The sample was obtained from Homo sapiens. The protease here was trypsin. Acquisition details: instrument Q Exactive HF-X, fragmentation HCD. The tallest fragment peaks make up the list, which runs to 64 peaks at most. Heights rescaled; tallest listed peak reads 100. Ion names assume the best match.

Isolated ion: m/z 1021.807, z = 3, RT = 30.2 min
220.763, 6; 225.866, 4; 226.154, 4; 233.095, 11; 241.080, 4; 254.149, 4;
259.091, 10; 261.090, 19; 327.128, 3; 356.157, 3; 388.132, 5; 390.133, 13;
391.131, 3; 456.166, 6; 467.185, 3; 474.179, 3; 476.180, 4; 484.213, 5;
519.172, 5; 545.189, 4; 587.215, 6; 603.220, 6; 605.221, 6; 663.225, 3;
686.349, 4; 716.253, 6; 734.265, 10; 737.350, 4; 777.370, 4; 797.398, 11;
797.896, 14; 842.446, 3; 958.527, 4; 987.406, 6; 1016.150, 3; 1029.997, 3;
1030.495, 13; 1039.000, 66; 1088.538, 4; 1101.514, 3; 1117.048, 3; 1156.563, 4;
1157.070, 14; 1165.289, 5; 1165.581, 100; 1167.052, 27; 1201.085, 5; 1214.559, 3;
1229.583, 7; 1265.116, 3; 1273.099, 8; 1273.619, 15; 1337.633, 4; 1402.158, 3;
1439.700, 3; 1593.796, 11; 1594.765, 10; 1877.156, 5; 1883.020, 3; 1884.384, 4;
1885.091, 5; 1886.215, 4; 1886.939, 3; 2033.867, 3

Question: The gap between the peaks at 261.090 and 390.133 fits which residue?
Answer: The gap equals 129.043 and corresponds to glutamate (E), which has a residue mass of 129.043.

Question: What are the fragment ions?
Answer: 226.154 internal-PK, 233.095 a(2), 241.080 internal-EE-H2O, 254.149 internal-PGV, 259.091 internal-EE, 261.090 b(2), 356.157 internal-PSGN, 388.132 internal-EEE, 390.133 b(3), 484.213 internal-PSGNGA, 519.172 b(4), 663.225 b(6), 686.349 y(6), 716.253 b(7)-H2O, 734.265 b(7), 797.398 y(15)²⁺, 797.896 y(15)²⁺ M+1, 842.446 y(7), 987.406 b(10), 1029.997 y(21)-H2O²⁺, 1030.495 y(21)-NH3²⁺, 1039.000 y(21)²⁺, 1088.538 y(22)²⁺, 1117.048 y(23)²⁺, 1156.563 y(24)-H2O²⁺, 1157.070 y(24)-NH3²⁺, 1165.581 y(24)²⁺, 1201.085 y(25)²⁺, 1214.559 y(11), 1229.583 y(26)²⁺, 1273.099 y(27)²⁺, 1337.633 b(28)²⁺, 1402.158 y(29)²⁺, 1439.700 y(13), 1593.796 y(15)

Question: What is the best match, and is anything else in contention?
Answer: {"MEEESGAPGVPSGNGAPGPKGEGERPAQNEK": "high"}